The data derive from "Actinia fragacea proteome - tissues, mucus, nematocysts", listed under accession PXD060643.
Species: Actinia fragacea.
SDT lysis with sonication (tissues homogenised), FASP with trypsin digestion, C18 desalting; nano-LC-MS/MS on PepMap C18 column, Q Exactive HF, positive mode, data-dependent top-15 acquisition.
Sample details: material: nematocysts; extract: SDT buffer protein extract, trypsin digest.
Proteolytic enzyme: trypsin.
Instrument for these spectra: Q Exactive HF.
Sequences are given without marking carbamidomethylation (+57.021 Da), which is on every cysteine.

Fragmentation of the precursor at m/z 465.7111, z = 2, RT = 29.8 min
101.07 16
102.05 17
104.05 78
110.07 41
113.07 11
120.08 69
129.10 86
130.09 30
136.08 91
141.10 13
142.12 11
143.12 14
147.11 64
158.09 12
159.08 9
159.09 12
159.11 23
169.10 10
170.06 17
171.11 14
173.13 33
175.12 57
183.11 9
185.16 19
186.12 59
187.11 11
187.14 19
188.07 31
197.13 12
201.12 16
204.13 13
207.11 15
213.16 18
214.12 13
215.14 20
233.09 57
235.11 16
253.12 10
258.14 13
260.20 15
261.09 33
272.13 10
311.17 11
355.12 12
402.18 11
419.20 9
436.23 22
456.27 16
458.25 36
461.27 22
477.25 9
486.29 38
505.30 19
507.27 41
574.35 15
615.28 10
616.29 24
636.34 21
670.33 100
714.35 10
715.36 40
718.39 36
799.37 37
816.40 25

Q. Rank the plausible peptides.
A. MEYAFNR
Certainty: confident
Not ruled out: none

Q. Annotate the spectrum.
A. 670.33 = y5 | 136.08 = immonium Y | 104.05 = immonium M | 120.08 = immonium F | 175.12 = y1 | 233.09 = a2 | 507.27 = y4 | 799.37 = y6 | 261.09 = b2 | 436.23 = y3 | 102.05 = immonium E | 158.09 = y1-NH3 | 272.13 = y2-NH3 | 419.20 = y3-NH3

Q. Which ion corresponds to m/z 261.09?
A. m/z 261.09 is assigned as b2, that is, the first 2 residues (ME), charge 1+.

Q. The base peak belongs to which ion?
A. The peak at m/z 670.33 is the ion y5, which here means the last 5 residues (YAFNR), charge 1+.

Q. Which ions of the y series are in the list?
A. y1, y3, y4, y5 and y6.

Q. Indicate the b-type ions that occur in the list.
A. b2.